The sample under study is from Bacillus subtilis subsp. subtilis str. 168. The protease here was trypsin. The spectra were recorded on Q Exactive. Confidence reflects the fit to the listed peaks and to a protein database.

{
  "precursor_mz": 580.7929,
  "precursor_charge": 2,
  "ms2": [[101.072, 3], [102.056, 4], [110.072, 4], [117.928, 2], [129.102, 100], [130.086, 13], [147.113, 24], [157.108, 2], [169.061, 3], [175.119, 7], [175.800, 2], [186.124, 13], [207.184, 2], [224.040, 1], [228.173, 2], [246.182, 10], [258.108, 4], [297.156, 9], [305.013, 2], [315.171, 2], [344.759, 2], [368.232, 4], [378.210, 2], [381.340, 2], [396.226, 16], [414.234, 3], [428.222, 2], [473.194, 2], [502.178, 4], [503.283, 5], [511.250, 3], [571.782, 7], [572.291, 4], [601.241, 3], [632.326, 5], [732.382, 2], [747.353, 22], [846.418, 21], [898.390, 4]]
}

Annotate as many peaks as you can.
101.072 Q immonium
102.056 a1
129.102 y1-H2O
130.086 y1-NH3
147.113 y1
169.061 b2-H2O
186.124 int(GK)
228.173 y2-H2O
246.182 y2
258.108 int(EQ)
297.156 b3-H2O
396.226 b4-H2O
414.234 b4
502.178 int(DEEQ)
503.283 y4
511.250 b5-H2O
632.326 y5
747.353 y6
846.418 y7

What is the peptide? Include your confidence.
EGKVDEEQVK
Confidence: 0.99